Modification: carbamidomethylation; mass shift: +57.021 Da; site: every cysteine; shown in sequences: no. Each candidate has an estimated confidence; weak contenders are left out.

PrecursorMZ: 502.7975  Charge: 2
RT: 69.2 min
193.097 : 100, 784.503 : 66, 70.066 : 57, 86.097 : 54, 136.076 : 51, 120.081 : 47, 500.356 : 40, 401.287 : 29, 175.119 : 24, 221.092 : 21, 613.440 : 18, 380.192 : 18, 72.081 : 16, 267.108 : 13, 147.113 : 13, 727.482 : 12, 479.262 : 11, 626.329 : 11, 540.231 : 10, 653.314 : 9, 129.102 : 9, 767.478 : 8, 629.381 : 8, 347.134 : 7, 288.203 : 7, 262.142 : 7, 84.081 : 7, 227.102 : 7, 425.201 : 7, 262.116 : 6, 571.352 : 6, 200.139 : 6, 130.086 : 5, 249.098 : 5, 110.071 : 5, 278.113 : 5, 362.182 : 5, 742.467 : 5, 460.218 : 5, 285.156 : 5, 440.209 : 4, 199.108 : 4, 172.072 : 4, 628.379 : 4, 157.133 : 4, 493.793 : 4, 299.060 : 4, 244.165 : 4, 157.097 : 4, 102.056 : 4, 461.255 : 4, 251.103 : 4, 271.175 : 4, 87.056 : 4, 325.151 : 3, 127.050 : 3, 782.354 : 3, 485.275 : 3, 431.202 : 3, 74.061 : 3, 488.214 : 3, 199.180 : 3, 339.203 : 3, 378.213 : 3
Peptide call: GYGNLVLIR
Assignment confidence: confident
Explained intensity: 57% | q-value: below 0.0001 | Neutral mass: 1003.580 Da | Residues the ladder does not order: G1-Y2
Peak identities:
- y1, 175.119
- y2, 288.203
- y3, 401.287
- y4, 500.356
- y5, 613.440
- y6, 727.482
- y7, 784.503
- b2, 221.092
- b3, 278.113
- y2-NH3, 271.175
- y7-NH3, 767.478
- b5-NH3, 488.214
- a2, 193.097
- prec-H2O 2+, 493.793
- GN internal, 172.072
- GNL internal, 285.156
- imm V, 72.081
- imm L/I, 86.097
- imm N, 87.056
- imm Y, 136.076
Further peaks fit a co-eluting peptide: EHIVFPEIDYDK, 3+, precursor 502.25. Ions: y1 147.113, y2 262.142, b2 267.108, b3 380.192, y3 425.201, b4 479.262, y4 540.231, b5 626.329, y5 653.314, y6 782.354

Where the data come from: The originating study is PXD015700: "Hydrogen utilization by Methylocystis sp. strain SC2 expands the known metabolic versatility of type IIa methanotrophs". Organism: Methylocystis hydrogenophila. Sample conditions: strain: SC2; material: cells. Peptides were generated by digestion with trypsin. Analysis was carried out on Q Exactive.